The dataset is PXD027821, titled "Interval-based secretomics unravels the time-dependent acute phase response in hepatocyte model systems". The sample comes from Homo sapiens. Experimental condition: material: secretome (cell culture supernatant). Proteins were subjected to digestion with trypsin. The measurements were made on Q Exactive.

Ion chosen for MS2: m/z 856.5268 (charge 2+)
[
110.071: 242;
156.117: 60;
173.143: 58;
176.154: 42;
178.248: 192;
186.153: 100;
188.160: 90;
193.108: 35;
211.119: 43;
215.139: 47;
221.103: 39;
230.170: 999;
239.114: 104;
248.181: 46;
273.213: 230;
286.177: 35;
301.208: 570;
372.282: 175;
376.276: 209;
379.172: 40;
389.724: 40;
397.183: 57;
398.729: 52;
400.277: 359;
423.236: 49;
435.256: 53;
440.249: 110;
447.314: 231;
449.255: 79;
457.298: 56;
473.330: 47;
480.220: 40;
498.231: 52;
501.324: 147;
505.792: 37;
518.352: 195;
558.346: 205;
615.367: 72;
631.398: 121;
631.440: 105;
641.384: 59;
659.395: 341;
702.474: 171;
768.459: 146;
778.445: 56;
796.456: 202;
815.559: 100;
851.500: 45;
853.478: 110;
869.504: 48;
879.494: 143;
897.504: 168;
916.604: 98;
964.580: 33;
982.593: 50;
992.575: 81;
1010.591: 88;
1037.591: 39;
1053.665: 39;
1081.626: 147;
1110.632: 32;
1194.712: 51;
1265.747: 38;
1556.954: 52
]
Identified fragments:
m/z 376.276: y1 +K[TMT6plex]
m/z 447.314: y2 +A
m/z 518.352: y3 +A
m/z 631.440: y4 +L
m/z 702.474: y5 +A
m/z 815.559: y6 +L
m/z 916.604: y7 +T
m/z 1053.665: y8 +H
m/z 301.208: b1 +[TMT6plex]-A
m/z 400.277: b2 +V
m/z 501.324: b3 +T
m/z 558.346: b4 +G
m/z 659.395: b5 +T
m/z 796.456: b6 +H
m/z 398.729: b6++
m/z 897.504: b7 +T
m/z 449.255: b7++
m/z 1010.591: b8 +L
m/z 505.792: b8++
m/z 1081.626: b9 +A
m/z 1194.712: b10 +L
m/z 1265.747: b11 +A
m/z 641.384: b5-H2O
m/z 778.445: b6-H2O
m/z 389.724: b6-H2O++
m/z 879.494: b7-H2O
m/z 440.249: b7-H2O++
m/z 992.575: b8-H2O
m/z 273.213: a1
m/z 372.282: a2
m/z 473.330: a3
m/z 631.398: a5
m/z 768.459: a6
m/z 869.504: a7
m/z 982.593: a8
m/z 211.119: internal TH-CO
m/z 215.139: internal TL
m/z 221.103: internal TH-H2O
m/z 239.114: internal TH
m/z 286.177: internal TLA
m/z 397.183: internal TGTH
m/z 423.236: internal HTLA
m/z 110.071: H immonium
m/z 230.170: tag ion
Top candidate: [TMT6plex]-AVTGTHTLALAAK[TMT6plex], probability 0.99
Mods: a TMT 6/10/11-plex tag on the N-terminus and a TMT 6/10/11-plex tag on K13
Calculated monoisotopic mass: 1711.0398 Da
Backbone bonds with an ion: 12 of 12
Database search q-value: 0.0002
From protein: Translation initiation factor eIF2B subunit beta (EIF2B2, P49770)
Location: 247-259
Neutral mass: 1711.039 Da
Stretches of unproven order: none